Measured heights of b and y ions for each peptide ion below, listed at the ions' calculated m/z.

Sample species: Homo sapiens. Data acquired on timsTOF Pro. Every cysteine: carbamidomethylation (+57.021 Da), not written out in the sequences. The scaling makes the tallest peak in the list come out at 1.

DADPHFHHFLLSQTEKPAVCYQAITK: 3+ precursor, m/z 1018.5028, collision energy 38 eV
575.80   1.00 (y10^2+) | 1049.06   0.85 (y18^2+) | 552.74   0.83 (b9^2+) | 536.21   0.55 (b5) | 709.34   0.55 (b12^2+) | 683.28   0.40 (b6) | 1053.54   0.35 (y9) | 982.50   0.28 (y8) | 1117.59   0.13 (y19^2+)

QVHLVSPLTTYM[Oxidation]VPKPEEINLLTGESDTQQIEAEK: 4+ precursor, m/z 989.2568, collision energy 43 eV
577.35   1.00 (b5) | 946.48   0.62 (y8) | 1310.71   0.59 (b23^2+) | 1147.10   0.53 (b20^2+) | 1203.64   0.43 (b21^2+) | 718.33   0.41 (y13^2+) | 476.24   0.39 (y4) | 664.38   0.37 (b6) | 365.19   0.35 (b3) | 639.30   0.34 (y11^2+) |
774.87   0.34 (y14^2+) | 693.86   0.33 (b12^2+) | 1090.08   0.33 (b19^2+) | 589.32   0.32 (y5) | 667.81   0.32 (y12^2+) | 488.28   0.31 (b9^2+) | 574.78   0.31 (y10^2+) | 743.39   0.30 (b13^2+) | 437.76   0.29 (b8^2+) | 845.44   0.28 (y7) |
347.19   0.28 (y3) | 478.28   0.27 (b4) | 1148.54   0.27 (y10) | 717.38   0.25 (y6) | 1485.78   0.24 (b13) | 874.51   0.22 (b8) | 1061.51   0.22 (y9) | 904.49   0.20 (b16^2+) | 1334.61   0.20 (y12) | 1033.54   0.19 (b18^2+) |
1260.18   0.19 (b22^2+) | 1239.67   0.18 (b11) | 1403.74   0.15 (b25^2+) | 888.44   0.13 (y16^2+) | 1435.65   0.13 (y13) | 1076.61   0.12 (b10) | 620.34   0.05 (b11^2+) | 1277.59   0.05 (y11)

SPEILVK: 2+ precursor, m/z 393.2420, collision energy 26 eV
314.13   1.00 (b3) | 472.35   0.77 (y4) | 601.39   0.71 (y5) | 698.44   0.69 (y6) | 540.30   0.64 (b5) | 246.18   0.57 (y2) | 359.27   0.54 (y3) | 427.22   0.51 (b4)